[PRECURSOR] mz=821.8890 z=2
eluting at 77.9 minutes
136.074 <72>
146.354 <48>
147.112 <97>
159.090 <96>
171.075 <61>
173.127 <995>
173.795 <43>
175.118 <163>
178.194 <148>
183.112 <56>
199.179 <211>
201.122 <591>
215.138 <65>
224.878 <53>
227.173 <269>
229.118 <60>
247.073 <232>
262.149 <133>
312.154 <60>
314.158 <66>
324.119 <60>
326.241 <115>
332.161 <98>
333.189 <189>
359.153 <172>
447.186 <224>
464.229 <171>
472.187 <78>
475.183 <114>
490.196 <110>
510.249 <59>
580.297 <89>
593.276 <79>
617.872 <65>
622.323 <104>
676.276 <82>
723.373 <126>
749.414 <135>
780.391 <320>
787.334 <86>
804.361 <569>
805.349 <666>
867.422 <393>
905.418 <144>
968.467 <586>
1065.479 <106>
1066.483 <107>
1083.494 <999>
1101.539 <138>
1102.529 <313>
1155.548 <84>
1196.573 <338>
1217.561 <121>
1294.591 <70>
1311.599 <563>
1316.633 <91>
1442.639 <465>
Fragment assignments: 175.118 is y1 +R, 262.149 is y2 +S, 622.323 is y5 +FNV, 723.373 is y6 +T, 780.391 is y7 +G, 867.422 is y8 +S, 968.467 is y9 +T, 1083.494 is y10 +D, 1196.573 is y11 +I, 1311.599 is y12 +D, 1442.639 is y13 +M, 201.122 is b2 +TV, 332.161 is b3 +M, 447.186 is b4 +D, 1065.479 is y10-H2O, 1294.591 is y12-NH3, 183.112 is b2-H2O, 173.127 is a2, 229.118 is int DI, 247.073 is int MD, 475.183 is int MDID, 1066.483 is y10-H2O 13C
Hits:
#1 TVMDIDTSGTFNVSR - 99%
Mods: none | Chemical formula: C68H111N19O26S | Precursor error: -2.1 ppm | Observed mass: 1641.763 Da | Stretches of unproven order: T1-V2, F11-V13

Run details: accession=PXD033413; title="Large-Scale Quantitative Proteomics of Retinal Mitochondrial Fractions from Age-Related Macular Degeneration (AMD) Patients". Sample organism: Homo sapiens. Sample details: material: retinal pigment epithelium, organelle-enriched fraction; clinical group: early AMD (Minnesota Grading System stage 2). enzyme=trypsin. Data acquired on Orbitrap Fusion Lumos.